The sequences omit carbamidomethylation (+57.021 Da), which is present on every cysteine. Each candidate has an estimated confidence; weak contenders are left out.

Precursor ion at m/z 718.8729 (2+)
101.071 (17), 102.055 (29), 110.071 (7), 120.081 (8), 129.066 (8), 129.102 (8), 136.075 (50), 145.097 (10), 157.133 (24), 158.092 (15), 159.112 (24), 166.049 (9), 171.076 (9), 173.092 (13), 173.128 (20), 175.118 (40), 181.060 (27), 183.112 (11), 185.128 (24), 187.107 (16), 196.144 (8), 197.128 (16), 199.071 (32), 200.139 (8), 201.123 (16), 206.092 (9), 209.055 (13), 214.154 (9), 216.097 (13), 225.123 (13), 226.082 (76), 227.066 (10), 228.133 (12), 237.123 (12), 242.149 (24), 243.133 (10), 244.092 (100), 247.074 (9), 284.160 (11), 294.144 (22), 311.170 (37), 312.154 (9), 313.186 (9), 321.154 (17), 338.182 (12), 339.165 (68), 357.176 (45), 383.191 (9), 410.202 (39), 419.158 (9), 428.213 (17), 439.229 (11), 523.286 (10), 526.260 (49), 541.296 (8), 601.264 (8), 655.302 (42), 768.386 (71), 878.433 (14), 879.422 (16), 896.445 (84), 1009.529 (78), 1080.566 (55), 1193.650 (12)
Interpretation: ENLALQLESTYR
Certainty: very strong
Modifications: none
Formula: C62H101N17O22
Monoisotopic mass: 1435.7307 Da
Precursor mass error: +0.4 ppm
Bond coverage: 10 of 11
From protein: ATP synthase subunit b (Bma-asb-1, A0A0H5S422)
Species: Brugia malayi
Neutral mass: 1435.731 Da
Residues the ladder does not order: E1-N2
Peak annotations:
| m/z | ion |
|---|---|
| 101.071 | immonium Q |
| 102.055 | a1 |
| 136.075 | immonium Y |
| 157.133 | int LA-CO |
| 158.092 | y1-NH3 |
| 175.118 | y1 |
| 185.128 | int LA |
| 200.139 | int NL-CO |
| 214.154 | int LQ-CO |
| 216.097 | a2 |
| 225.123 | int LE-H2O |
| 226.082 | b2-H2O |
| 227.066 | b2-NH3 |
| 228.133 | int NL |
| 242.149 | int LQ |
| 243.133 | int LE |
| 244.092 | b2 |
| 313.186 | int ALQ |
| 321.154 | y2-NH3 |
| 338.182 | y2 |
| 339.165 | b3-H2O |
| 357.176 | b3 |
| 410.202 | b4-H2O |
| 428.213 | b4 |
| 439.229 | y3 |
| 523.286 | b5-H2O |
| 526.260 | y4 |
| 541.296 | b5 |
| 655.302 | y5 |
| 768.386 | y6 |
| 878.433 | y7-H2O |
| 879.422 | y7-NH3 |
| 896.445 | y7 |
| 1009.529 | y8 |
| 1080.566 | y9 |
| 1193.650 | y10 |

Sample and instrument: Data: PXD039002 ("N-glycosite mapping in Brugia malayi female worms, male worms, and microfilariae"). Source species: Brugia malayi. Conditions of this sample: material: microfilariae; time: microfilariae; treatment: PNGase F deglycosylation in 18O water; extract: total tryptic peptides (no enrichment). Proteolysis: trypsin. Run on Q Exactive, fragmented with HCD.